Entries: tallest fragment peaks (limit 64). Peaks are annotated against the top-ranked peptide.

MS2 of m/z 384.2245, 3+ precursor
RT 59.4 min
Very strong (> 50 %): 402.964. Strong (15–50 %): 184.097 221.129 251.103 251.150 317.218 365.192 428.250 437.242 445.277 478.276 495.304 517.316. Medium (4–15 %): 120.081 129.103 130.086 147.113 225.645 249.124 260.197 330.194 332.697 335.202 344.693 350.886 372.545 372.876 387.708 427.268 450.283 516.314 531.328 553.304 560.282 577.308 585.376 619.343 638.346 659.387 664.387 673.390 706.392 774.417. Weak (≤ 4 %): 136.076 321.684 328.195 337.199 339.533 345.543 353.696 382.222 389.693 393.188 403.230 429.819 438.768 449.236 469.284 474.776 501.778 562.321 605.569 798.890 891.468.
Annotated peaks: 147.113 y1 +K | 260.197 y2 +I | 317.218 y3 +G | 445.277 y4 +Q | 673.390 y5 +K(+100.02) | 337.199 y5++ | 251.150 b2 +LH | 365.192 b3 +N | 478.276 b4 +I | 706.392 b5 +K(+100.02) | 353.696 b5++ | 891.468 b7 +QG | 129.103 y1-H2O | 130.086 y1-NH3 | 427.268 y4-H2O | 428.250 y4-NH3 | 344.693 b5-H2O++ | 450.283 a4
Best candidate: LHNIK(+100.02)QGIK [99%]
Calculated mass: 1149.6506 Da
Precursor mass error: +0.9 ppm
Share of listed intensity explained: 34%
Bonds covered: 7 of 8
Organism: Saccharomyces cerevisiae
Observed mass: 1149.652 Da
Stretches of unproven order: L1-H2

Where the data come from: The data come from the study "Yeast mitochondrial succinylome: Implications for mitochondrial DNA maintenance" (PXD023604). The sample derives from Saccharomyces cerevisiae. The sample: material: mitochondria (mitoplasts); genotype: wild type; extract: anti-succinyllysine enrichment. The sample was digested using trypsin. Fragmentation: HCD; instrument: LTQ Orbitrap Elite.